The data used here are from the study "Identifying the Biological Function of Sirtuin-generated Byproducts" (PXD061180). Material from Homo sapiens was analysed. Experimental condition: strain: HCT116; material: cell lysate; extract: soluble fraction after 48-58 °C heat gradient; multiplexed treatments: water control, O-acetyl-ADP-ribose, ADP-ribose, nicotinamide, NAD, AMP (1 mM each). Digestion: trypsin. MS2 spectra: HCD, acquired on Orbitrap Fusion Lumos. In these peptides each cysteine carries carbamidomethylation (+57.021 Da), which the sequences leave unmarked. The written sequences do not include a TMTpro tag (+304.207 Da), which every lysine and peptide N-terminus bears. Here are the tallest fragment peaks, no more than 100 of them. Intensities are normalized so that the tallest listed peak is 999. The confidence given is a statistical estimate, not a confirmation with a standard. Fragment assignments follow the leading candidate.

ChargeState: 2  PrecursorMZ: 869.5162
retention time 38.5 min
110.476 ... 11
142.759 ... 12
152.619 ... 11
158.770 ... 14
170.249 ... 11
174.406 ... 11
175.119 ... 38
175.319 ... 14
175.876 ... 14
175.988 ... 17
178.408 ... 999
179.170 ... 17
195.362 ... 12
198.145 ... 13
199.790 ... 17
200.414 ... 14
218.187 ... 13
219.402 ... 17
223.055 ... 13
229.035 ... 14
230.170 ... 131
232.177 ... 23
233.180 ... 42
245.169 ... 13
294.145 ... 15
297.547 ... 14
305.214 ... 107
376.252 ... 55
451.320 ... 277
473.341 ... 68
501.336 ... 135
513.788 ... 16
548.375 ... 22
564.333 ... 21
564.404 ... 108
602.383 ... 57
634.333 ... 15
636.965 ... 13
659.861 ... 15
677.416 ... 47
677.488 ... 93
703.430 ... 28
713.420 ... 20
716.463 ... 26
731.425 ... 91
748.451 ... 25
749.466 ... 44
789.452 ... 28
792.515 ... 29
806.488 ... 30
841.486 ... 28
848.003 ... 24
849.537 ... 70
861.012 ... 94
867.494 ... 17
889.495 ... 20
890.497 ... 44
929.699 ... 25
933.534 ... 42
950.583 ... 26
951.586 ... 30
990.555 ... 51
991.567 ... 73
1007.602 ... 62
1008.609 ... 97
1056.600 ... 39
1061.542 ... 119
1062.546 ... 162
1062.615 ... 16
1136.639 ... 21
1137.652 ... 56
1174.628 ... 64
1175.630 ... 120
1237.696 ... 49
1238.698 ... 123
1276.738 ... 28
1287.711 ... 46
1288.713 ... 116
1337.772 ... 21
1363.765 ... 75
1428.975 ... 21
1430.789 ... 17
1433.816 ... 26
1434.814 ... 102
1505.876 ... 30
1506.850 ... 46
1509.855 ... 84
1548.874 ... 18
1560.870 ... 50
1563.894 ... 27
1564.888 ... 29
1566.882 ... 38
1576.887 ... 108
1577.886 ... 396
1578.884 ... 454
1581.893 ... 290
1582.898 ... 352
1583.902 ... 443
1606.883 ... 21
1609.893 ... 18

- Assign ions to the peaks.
  451.32 is y1 +K; 564.40 is y2 +I; 677.49 is y3 +I; 792.52 is y4 +D; 849.54 is y5 +G; 950.58 is y6 +T; 1007.60 is y7 +G; 1136.64 is y8 +E; 1237.70 is y9 +T; 501.34 is b2 +PV; 602.38 is b3 +T; 731.43 is b4 +E; 889.50 is b6 +GT; 1061.54 is b8 +GD; 1174.63 is b9 +I; 1287.71 is b10 +I; 713.42 is b4-H2O; 473.34 is a2; 703.43 is a4; 305.21 is whole tag; 951.59 is y6+i

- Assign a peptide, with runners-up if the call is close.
  PVTEGTGDIIK
Assignment confidence: high, 99%

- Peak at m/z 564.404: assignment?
  That's y2 at m/z 564.404, in other words the last 2 residues (IK), charge 1+.

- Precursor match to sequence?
  The computed m/z is 869.5157; the error is therefore +0.5 ppm.

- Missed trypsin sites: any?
  No.

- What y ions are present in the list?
  y1, y2, y3, y4, y5, y6, y7, y8 and y9.